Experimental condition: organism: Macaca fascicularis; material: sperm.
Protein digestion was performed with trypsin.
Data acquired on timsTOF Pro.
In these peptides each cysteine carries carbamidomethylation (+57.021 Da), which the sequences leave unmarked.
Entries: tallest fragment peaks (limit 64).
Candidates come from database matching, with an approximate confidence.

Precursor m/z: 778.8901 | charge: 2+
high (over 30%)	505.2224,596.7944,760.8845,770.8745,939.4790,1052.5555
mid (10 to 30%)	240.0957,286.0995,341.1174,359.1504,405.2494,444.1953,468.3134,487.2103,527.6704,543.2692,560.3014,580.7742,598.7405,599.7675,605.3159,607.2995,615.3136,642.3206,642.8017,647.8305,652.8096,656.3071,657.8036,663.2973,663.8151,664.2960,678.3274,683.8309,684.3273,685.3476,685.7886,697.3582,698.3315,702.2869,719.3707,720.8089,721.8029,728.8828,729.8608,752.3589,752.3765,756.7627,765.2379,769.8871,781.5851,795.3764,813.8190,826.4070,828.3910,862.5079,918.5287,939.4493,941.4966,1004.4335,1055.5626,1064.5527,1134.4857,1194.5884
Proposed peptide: TSSTQILEHQDAVK, 90%
Elemental formula: C65H109N19O25 | Share of listed intensity explained: 26% | Bond coverage: 6 of 13 | Order taken from the database: T1-Q5, Q10-A12, V13-K14
Interpreted peaks: [(560.3014, "y5"), (697.3582, "y6"), (826.4070, "y7"), (939.4790, "y8"), (1052.5555, "y9"), (505.2224, "b5"), (656.3071, "b12++"), (543.2692, "y5-NH3"), (719.3707, "y13-H2O++"), (359.1504, "b4-H2O"), (487.2103, "b5-H2O"), (769.8871, "parent-H2O++")]